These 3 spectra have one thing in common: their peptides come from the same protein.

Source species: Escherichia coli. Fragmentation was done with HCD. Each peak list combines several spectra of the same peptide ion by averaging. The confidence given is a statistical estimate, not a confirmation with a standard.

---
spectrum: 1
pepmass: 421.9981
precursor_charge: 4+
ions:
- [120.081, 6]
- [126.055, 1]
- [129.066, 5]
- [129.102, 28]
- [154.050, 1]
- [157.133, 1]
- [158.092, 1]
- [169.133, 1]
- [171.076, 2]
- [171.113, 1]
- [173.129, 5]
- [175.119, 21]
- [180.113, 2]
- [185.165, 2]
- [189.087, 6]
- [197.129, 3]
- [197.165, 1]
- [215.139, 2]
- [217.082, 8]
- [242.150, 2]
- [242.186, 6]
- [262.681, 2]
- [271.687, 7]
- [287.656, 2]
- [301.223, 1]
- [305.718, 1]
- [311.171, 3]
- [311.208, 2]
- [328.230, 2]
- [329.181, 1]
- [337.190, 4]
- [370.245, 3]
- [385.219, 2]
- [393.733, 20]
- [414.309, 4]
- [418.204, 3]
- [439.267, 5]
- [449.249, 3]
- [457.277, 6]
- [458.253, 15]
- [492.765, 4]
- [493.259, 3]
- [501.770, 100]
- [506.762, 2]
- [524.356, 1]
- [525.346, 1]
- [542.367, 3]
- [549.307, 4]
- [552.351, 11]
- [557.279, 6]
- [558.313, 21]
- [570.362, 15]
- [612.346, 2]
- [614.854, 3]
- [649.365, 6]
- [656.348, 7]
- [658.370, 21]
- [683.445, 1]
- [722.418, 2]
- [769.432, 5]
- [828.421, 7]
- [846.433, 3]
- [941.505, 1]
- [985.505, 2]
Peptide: GALKSILSELVRQDR, probability 0.99
Peak labels: 129.07 is b2, 158.09 is y1-NH3, 175.12 is y1, 189.09 is int. SE-CO, 217.08 is int. SE, 242.15 is b3, 242.19 is int. LK, 287.66 is y4++, 337.19 is y5++, 370.25 is b4, 385.22 is y6-NH3++, 393.73 is y6++, 418.20 is y3, 439.27 is b5-H2O, 449.25 is y7-H2O++, 457.28 is b5, 458.25 is y7++, 492.77 is y8-H2O++, 493.26 is y8-NH3++, 501.77 is y8++, 542.37 is a6, 549.31 is y9-H2O++, 552.35 is b6-H2O, 557.28 is y4-NH3, 558.31 is y9++, 570.36 is b6, 614.85 is y10++, 649.37 is y11-H2O++, 656.35 is y5-NH3, 658.37 is y11++, 683.45 is b7, 722.42 is y12++, 769.43 is y6-NH3, 985.51 is y8-NH3

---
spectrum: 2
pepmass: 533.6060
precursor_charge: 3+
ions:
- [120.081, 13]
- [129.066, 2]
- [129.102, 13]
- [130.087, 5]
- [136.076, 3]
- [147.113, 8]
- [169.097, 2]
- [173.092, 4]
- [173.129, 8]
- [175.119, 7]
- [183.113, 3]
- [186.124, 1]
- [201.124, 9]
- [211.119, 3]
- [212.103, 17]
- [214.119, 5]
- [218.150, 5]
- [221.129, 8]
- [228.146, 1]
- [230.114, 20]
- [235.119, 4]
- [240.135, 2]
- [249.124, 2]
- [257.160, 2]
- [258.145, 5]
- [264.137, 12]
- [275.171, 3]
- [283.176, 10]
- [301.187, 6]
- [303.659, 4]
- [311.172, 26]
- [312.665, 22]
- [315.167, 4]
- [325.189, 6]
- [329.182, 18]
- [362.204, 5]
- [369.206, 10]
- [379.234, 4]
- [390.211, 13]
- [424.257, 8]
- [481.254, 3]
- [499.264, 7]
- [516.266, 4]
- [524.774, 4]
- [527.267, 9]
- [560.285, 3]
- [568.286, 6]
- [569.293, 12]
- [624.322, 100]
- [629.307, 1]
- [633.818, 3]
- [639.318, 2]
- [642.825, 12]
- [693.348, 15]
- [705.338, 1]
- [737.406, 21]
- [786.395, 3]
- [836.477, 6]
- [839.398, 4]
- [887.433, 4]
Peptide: GGVTFAARPQDHSQK, probability 0.99
Peak labels: 120.08 is F immonium, 129.10 is y1-H2O, 130.09 is y1-NH3, 147.11 is y1, 173.09 is y3-NH3++, 186.12 is a3, 214.12 is b3, 257.16 is y2-H2O, 258.15 is y2-NH3, 275.17 is y2, 315.17 is b4, 362.20 is y3, 481.25 is y4-H2O, 499.26 is y4, 524.77 is y9-H2O++, 560.29 is y10-H2O++, 569.29 is y10++, 633.82 is y11-H2O++, 642.83 is y11++, 693.35 is y12++, 839.40 is y7

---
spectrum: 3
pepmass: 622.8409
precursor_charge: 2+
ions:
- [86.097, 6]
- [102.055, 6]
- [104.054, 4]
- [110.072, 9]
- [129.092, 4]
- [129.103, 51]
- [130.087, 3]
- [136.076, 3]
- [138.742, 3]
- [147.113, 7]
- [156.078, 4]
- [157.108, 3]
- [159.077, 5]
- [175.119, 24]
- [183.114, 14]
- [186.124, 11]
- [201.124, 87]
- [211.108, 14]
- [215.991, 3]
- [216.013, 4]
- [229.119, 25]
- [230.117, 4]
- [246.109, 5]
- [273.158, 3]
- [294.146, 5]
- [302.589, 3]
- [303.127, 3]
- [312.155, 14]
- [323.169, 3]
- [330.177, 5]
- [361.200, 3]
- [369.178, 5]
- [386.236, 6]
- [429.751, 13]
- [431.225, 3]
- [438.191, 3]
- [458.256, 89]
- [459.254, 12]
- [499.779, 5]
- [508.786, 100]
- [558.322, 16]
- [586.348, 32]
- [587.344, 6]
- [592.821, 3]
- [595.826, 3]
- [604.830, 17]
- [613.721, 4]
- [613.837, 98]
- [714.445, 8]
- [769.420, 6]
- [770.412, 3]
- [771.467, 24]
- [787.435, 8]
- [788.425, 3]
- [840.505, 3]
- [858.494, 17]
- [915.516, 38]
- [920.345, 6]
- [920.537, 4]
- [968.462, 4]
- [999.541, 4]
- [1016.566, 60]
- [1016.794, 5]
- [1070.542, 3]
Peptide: EVTGSGKKPWR, probability 0.99
Peak labels: 102.06 is a1, 157.11 is y1-H2O, 159.08 is int. TG, 175.12 is y1, 186.12 is int. GK, 201.12 is a2, 211.11 is b2-H2O, 229.12 is b2, 246.11 is int. TGS, 273.16 is int. SGK, 303.13 is int. TGSG, 312.16 is b3-H2O, 330.18 is int. GSGK, 361.20 is y2, 369.18 is b4-H2O, 386.24 is y6++, 429.75 is y7++, 458.26 is y3, 459.25 is y3 iso1, 499.78 is y9-H2O++, 508.79 is y9++, 558.32 is y10++, 586.35 is y4, 587.34 is y4 iso1, 613.84 is precursor-H2O++, 714.45 is y5, 769.42 is b8-H2O, 770.41 is b8-NH3, 771.47 is y6, 787.44 is b8, 788.43 is b8 iso1, 858.49 is y7, 915.52 is y8, 999.54 is y9-NH3, 1016.57 is y9

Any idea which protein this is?
Large ribosomal subunit protein uL4 (rplD, P60723).

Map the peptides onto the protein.
EVTGSGKKPWR (51-61), GGVTFAARPQDHSQK (81-95), GALKSILSELVRQDR (103-117).

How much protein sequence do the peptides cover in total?
20% (41 of 201 residues).